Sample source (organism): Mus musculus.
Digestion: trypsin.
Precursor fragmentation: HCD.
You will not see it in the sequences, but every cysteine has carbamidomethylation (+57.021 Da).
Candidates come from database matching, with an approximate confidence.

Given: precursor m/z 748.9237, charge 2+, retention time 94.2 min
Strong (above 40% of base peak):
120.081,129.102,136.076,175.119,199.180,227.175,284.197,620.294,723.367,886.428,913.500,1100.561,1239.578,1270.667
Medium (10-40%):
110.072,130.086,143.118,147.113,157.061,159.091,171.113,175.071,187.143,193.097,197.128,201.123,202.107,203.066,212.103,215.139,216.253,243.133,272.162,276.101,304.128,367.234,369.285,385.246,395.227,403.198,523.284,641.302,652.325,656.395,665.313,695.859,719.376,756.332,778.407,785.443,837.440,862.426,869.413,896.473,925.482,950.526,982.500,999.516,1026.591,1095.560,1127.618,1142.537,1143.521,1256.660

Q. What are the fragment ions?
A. 147.113 (y1), 395.227 (y3), 523.284 (y4), 652.325 (y5), 723.367 (y6), 886.428 (y7), 999.516 (y8), 1100.561 (y9), 1270.667 (y11), 227.175 (b2), 284.197 (b3), 129.102 (y1-H2O), 130.086 (y1-NH3), 199.180 (a2), 143.118 (internal-LG-CO), 171.113 (internal-LG), 187.143 (internal-IT-CO), 197.128 (internal-IT-H2O), 215.139 (internal-IT), 272.162 (internal-GIT), 385.246 (internal-LGIT), 120.081 (Imm-F), 136.076 (Imm-Y)

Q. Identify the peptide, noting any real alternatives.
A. LLGITLYAEQTFK 99%